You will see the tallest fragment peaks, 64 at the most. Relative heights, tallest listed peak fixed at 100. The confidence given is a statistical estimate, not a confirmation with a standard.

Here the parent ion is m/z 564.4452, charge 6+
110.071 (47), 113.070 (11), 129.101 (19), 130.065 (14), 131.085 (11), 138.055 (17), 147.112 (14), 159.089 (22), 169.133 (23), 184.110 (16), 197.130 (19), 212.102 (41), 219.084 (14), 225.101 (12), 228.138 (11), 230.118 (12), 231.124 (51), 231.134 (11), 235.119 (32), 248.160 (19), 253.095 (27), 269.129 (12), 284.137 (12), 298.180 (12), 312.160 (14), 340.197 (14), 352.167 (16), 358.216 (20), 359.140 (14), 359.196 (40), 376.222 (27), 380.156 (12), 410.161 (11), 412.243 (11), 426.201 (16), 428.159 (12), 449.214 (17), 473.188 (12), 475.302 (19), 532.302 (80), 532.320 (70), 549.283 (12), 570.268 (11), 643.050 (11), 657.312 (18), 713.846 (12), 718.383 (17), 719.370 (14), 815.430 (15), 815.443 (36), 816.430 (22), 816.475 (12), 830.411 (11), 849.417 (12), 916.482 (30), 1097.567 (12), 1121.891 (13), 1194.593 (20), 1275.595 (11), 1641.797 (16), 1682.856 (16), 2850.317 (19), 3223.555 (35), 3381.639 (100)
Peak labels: 147.112 (y1 +K) | 248.160 (y2 +T) | 376.222 (y3 +Q) | 532.302 (y5 +GV) | 718.383 (y6 +W) | 815.443 (y7 +P) | 916.482 (y8 +T) | 3223.555 (y30) | 2850.317 (b27) | 129.101 (y1-H2O) | 231.134 (y2-NH3) | 359.196 (y3-NH3) | 212.102 (b3-H2O) | 359.140 (b4-H2O) | 473.188 (b5-H2O) | 1275.595 (b25-NH3 2+) | 449.214 (internal-PVDH) | 110.071 (H immonium) | 159.089 (W immonium)
What it could be:
1. GTAM[+15.9949]NPVDHPHGGGEGRNFGKHPVTPWGVQTK - 0.90
PTMs: oxidation on M4
Elemental formula: C147H221N47O44S
Theoretical neutral mass: 3380.6221 Da
Share of listed intensity explained: 38%
Protein match: Large ribosomal subunit protein uL2 (rplB, P60424)
Protein's organism: Escherichia coli
Residues the ladder does not order: G1-T2, A3-V24, G28-V29

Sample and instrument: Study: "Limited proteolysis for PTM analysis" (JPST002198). The proteins underwent trypsin digestion. The instrument in this experiment was TripleTOF 5600.